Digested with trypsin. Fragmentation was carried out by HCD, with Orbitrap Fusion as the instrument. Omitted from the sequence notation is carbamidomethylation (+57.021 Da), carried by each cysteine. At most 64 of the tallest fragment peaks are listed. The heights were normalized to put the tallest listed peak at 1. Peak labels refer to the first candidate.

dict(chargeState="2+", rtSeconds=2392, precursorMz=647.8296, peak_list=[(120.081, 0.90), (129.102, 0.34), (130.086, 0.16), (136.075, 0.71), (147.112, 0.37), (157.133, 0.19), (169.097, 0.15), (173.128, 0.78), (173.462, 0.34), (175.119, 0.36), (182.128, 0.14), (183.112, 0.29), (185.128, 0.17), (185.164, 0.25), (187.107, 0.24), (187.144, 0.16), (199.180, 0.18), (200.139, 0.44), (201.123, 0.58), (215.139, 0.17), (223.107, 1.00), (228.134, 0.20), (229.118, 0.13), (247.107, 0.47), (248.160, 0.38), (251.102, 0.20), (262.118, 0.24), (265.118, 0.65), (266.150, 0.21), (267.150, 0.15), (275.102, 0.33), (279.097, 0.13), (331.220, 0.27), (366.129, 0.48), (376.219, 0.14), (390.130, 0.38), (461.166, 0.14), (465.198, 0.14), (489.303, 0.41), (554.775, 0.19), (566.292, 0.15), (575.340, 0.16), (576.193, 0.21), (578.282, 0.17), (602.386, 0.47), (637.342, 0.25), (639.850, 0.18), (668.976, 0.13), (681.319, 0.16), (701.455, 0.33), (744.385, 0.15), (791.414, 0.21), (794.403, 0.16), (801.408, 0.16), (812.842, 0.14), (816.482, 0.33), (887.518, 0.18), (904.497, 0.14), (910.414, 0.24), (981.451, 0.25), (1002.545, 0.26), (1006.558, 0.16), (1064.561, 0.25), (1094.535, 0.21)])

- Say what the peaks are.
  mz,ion
147.112,y1 +K
248.160,y2 +T
376.219,y3 +Q
489.303,y4 +L
602.386,y5 +I
701.455,y6 +V
816.482,y7 +D
887.518,y8 +A
1002.545,y9 +D
129.102,y1-H2O
130.086,y1-NH3
275.102,b2-H2O
390.130,b3-H2O
461.166,b4-H2O
576.193,b5-H2O
265.118,a2
136.075,imm(Y)

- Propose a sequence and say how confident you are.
  EYDADVILQTK [almost certain]

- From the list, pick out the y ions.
  y1, y2, y3, y4, y5, y6, y7, y8 and y9.

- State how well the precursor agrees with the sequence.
  Error -0.5 ppm vs. calculated m/z 647.8299.